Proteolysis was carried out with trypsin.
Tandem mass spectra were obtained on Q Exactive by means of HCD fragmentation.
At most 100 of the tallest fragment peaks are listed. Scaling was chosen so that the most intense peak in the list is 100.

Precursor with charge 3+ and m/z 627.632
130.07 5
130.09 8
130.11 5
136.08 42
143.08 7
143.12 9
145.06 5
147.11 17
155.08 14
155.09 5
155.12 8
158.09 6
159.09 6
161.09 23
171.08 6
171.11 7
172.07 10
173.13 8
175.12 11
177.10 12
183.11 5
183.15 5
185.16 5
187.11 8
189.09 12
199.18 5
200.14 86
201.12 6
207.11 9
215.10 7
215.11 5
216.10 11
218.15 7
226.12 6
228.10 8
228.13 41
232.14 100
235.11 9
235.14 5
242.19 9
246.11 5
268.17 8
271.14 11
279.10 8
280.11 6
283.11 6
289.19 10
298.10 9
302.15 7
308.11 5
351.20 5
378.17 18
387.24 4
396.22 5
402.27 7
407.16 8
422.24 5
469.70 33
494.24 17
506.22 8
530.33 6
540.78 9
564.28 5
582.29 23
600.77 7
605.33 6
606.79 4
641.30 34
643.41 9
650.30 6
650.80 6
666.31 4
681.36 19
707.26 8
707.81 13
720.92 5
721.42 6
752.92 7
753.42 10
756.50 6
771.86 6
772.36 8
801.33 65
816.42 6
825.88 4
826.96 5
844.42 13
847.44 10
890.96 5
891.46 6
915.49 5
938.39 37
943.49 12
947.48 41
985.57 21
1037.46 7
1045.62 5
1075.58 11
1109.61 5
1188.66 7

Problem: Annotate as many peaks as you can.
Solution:
mz,ion
175.12,y(1)+
232.14,y(2)+
494.24,y(4)+
641.30,y(5)+
801.33,y(6)+
938.39,y(7)+
469.70,y(7)++
1037.46,y(8)+
600.77,y(9)++
650.30,y(10)++
707.81,y(11)++
771.86,y(12)++
582.29,b(5)+
681.36,b(6)+
844.42,b(7)+
943.49,b(8)+
540.78,b(9)++
158.09,y(1)-NH3+
215.11,y(2)-NH3+
564.28,b(5)-H2O+
816.42,a(7)+
915.49,a(8)+
378.17,int(DVY)
136.08,immonium Y
650.80,y(10)++ isotope
772.36,y(12)++ isotope

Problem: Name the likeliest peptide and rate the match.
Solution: [-17.0265]-QNLKDVYVHC[+57.0215]FFDGR, 99%

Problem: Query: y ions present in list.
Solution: y1, y2, y4, y5, y6, y7, y8, y9, y10, y11 and y12.